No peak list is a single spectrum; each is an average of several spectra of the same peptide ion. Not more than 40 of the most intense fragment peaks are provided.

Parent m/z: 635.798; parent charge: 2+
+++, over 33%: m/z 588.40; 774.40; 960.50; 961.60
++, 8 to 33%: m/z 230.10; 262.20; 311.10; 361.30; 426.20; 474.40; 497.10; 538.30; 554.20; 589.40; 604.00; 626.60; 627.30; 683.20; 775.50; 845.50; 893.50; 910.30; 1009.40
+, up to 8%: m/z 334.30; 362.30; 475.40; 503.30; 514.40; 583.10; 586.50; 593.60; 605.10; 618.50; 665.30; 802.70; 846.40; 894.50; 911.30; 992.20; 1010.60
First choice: YM(ox)DAWNIVSR
Probability: 99%
Elemental formula: C56H83N15O17S; Calculated mass: 1269.5812 Da; Bond coverage: 8 of 9; Protein's organism: Schizosaccharomyces pombe; Stretches of unproven order: S9-R10
Fragment annotation: {"262.20": "y2+", "311.10": "b2+", "361.30": "y3+", "362.30": "y3+ iso1", "426.20": "b3+", "474.40": "y4+", "475.40": "y4+ iso1", "497.10": "b4+", "554.20": "y9++", "588.40": "y5+", "589.40": "y5+ iso1", "626.60": "p-H2O++", "665.30": "b5-H2O+", "683.20": "b5+", "774.40": "y6+", "775.50": "y6+ iso1", "845.50": "y7+", "846.40": "y7+ iso1", "893.50": "b7-NH3+", "894.50": "b7-NH3+ iso1", "910.30": "b7+", "911.30": "b7+ iso1", "960.50": "y8+", "961.60": "y8+ iso1", "1009.40": "b8+", "1010.60": "b8+ iso1"}

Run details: Sample from Schizosaccharomyces pombe. Fragmentation: CID. Fragment tolerance: 0.5 m/z.